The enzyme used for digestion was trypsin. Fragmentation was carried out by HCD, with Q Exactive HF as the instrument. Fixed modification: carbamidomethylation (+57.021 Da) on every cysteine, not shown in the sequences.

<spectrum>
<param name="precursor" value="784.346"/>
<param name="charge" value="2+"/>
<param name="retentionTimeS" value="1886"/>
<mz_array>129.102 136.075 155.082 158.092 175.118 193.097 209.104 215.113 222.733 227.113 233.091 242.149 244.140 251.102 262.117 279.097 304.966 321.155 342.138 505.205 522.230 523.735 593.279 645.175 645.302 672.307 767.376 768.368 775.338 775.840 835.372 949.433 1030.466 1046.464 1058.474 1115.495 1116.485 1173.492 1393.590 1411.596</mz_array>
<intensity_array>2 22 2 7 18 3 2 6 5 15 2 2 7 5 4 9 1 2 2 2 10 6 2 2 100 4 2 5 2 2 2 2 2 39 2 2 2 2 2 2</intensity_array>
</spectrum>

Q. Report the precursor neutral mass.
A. Take the m/z, subtract 1.00728, multiply what remains by 2, and you get 1566.677 Da.

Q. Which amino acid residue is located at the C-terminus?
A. Arginine (R)

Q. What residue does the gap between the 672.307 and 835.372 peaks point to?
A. With a residue mass of 163.063, tyrosine (Y) matches the gap of 163.065.

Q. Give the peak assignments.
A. y1 = 175.118, y6 = 672.307, y7 = 835.372, y10 = 1046.464, y10^2 = 523.735, y12^2 = 645.302, b2 = 279.097, b4 = 522.230, b11 = 1173.492, b13 = 1393.590, y1-NH3 = 158.092, y2-NH3 = 215.113, y11-NH3^2 = 593.279, b4-NH3 = 505.205, a2 = 251.102, precursor-H2O^2 = 775.338, precursor-NH3^2 = 775.840, int(PG) = 155.082, int(SR) = 244.140, imm Y = 136.075

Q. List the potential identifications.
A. YDSRPGGYGYGYGR
Reliability: confident, 99%
Could also be: nothing close

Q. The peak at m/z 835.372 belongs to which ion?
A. That's y7 at m/z 835.372, in other words the last 7 residues (YGYGYGR), charge 1+.

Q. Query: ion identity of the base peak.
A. m/z 645.302 is identified as y12^2, representing the last 12 residues (SRPGGYGYGYGR), charge 2+.